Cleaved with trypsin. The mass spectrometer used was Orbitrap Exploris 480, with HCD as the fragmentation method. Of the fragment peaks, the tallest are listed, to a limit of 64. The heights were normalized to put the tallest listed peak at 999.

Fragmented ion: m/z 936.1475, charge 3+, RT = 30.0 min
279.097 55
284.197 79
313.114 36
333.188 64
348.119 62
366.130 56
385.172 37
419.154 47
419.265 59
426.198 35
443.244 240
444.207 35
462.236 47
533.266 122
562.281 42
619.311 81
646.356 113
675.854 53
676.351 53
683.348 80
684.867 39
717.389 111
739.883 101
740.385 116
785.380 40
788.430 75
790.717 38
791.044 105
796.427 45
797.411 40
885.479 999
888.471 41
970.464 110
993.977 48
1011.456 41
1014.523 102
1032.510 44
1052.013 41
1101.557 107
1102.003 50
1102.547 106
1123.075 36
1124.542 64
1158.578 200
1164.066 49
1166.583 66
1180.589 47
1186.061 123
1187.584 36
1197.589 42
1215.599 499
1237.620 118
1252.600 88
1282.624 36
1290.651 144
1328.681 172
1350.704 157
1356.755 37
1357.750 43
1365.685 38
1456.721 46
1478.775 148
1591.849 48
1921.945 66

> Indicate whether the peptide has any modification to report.
No modifications to list.

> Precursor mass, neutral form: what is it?
Take the m/z, subtract 1.00728, multiply what remains by 3, and you get 2805.421 Da.

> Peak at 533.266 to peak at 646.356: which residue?
The spacing of 113.090 matches leucine or isoleucine (L/I), whose residue mass is 113.084.

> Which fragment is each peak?
y3 +SAR = 333.19 | y4 +E = 462.24 | y5 +A = 533.27 | y6 +L = 646.36 | y7 +A = 717.39 | y8 +A = 788.43 | y9 +P = 885.48 | y9++ = 443.24 | y10 +E = 1014.52 | y11 +S = 1101.56 | y12 +G = 1158.58 | y13 +G = 1215.60 | y14 +L = 1328.68 | y15 +Q = 1456.72 | y23++ = 1123.08 | y24++ +D = 1180.59 | y26++ +GY = 1290.65 | b3 +LLG = 284.20 | b5 +YD = 562.28 | b9 = 970.46 | b11 +PV = 1166.58 | b12 +A = 1237.62 | b12++ = 619.31 | b13 +L = 1350.70 | b13++ = 675.85 | b14 +Q = 1478.78 | b14++ = 739.88 | b15 +L = 1591.85 | b15++ = 796.43 | b19 = 1921.95 | y13-H2O = 1197.59 | internal YD = 279.10 | internal SEPA = 385.17 | b13++ isotope = 676.35 | b14++ isotope = 740.39

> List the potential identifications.
LLGYDAAEHPVALQLGGSEPAALAESAR
Confidence: 0.99
Alternatives: none close

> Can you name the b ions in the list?
b3, b5, b9, b11, b12, b13, b14, b15 and b19.